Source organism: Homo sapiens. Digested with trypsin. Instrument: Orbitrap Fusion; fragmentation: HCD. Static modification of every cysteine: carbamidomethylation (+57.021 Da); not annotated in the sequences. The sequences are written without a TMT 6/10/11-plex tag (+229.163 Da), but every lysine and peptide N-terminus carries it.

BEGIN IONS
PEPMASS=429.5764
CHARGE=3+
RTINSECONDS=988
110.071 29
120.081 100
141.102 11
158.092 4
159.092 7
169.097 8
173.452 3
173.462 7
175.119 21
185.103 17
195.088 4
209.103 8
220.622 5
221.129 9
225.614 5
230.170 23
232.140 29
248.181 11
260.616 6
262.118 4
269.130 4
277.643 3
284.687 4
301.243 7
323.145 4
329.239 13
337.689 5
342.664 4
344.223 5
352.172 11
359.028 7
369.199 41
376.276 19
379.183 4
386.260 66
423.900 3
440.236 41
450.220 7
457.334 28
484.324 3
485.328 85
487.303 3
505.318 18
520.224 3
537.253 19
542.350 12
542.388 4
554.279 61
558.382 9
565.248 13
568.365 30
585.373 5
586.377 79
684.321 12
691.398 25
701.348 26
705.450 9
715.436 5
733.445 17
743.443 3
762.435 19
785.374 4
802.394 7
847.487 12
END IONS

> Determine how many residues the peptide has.
The peptide has 10 residues.

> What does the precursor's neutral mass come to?
1285.707 Da, found by subtracting 1.00728 from the m/z and multiplying the difference by 3.

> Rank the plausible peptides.
VGVTFNAHGR
Confidence: almost certain
Close rivals: nothing close

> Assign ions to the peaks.
110.071: immonium H | 120.081: immonium F | 158.092: y1-NH3 | 175.119: y1 | 185.103: y3++ | 195.088: internal-HG | 209.103: internal-AH | 220.622: y4++ | 230.170: cleaved tag | 232.140: y2 | 262.118: internal-FN | 269.130: y5-NH3++ | 277.643: y5++ | 301.243: a1 | 323.145: internal-NAH | 329.239: b1 | 342.664: y6-NH3++ | 352.172: y3-NH3 | 369.199: y3 | 386.260: b2 | 423.900: p-NH3+++ | 440.236: y4 | 457.334: a3 | 485.328: b3 | 537.253: y5-NH3 | 554.279: y5 | 558.382: a4 | 568.365: b4-H2O | 586.377: b4 | 684.321: y6-NH3 | 701.348: y6 | 705.450: a5 | 715.436: b5-H2O | 733.445: b5 | 785.374: y7-NH3 | 802.394: y7 | 847.487: b6

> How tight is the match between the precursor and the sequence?
A theoretical m/z of 429.5771 puts the error at -1.6 ppm.

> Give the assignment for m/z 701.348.
m/z 701.348: y6, the last 6 residues (FNAHGR), charge 1+.